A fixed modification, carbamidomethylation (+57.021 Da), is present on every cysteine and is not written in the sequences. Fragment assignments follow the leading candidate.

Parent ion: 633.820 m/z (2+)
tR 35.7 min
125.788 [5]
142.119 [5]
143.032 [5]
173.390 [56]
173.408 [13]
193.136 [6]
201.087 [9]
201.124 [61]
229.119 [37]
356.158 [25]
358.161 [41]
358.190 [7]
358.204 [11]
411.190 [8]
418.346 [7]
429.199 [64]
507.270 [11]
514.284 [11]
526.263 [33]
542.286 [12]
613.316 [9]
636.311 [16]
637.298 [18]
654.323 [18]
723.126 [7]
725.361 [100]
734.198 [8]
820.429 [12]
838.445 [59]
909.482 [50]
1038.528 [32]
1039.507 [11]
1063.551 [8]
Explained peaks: {"y7": 725.361, "b4": 429.199, "a2": 201.124, "y8": 838.445, "y9": 909.482, "b3": 358.161, "b2": 229.119, "y5": 526.263, "y10": 1038.528, "y3": 356.158, "y6-NH3": 637.298, "y6": 654.323, "y6-H2O": 636.311, "y8-H2O": 820.429, "b5": 542.286, "b6": 613.316, "y2-H2O": 201.087, "b4-H2O": 411.190}
First choice: DLEAIAQGLHEA
Match confidence: 99%
Also possible: nothing close
Formula: C54H87N15O20 | Monoisotopic mass: 1265.6252 Da | Matched intensity: 78% | Backbone bonds with an ion: 7 of 11 | Neutral mass: 1265.625 Da | Termini: one end was not made by the enzyme | Order not fixed by the main ion series: D1-L2, G8-L9, H10-A12

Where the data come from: Species of origin: Ferrimicrobium acidiphilum DSM 19497. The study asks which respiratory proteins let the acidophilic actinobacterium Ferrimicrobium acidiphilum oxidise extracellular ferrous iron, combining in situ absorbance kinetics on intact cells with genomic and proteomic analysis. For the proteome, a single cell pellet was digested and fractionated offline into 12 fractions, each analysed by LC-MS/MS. Conditions of this sample: run type: fraction series; strain: DSM 19497; material: cells; fraction: basic reverse phase fraction 07. Peptides were generated by digestion with trypsin. Spectra from Orbitrap Fusion, fragmentation method HCD.